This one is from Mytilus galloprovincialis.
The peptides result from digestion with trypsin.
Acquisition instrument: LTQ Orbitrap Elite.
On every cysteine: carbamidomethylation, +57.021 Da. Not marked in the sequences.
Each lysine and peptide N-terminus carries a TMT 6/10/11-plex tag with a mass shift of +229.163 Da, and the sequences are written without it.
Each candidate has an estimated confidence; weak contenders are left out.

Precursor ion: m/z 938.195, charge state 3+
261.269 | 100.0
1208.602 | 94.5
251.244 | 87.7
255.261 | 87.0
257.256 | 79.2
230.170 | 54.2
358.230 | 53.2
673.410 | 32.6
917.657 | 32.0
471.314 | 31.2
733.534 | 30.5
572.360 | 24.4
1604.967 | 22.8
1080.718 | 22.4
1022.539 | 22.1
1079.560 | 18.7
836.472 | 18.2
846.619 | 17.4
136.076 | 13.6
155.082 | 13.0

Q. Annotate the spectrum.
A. 733.534 is y2; 846.619 is y3; 917.657 is y4; 1080.718 is y5; 1604.967 is y10; 358.230 is b1; 471.314 is b2; 572.360 is b3; 673.410 is b4; 836.472 is b5; 1022.539 is b7; 1079.560 is b8; 1208.602 is b9; 155.082 is int. PG; 136.076 is immonium Y; 230.170 is tag ion

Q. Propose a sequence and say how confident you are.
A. QITTYGEGEPGLEQYAIKK 0.99

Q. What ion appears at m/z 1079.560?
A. The annotation at m/z 1079.560 is b8, which stands for the first 8 residues (QITTYGEG), charge 1+.

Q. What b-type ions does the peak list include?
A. b1, b2, b3, b4, b5, b7, b8 and b9.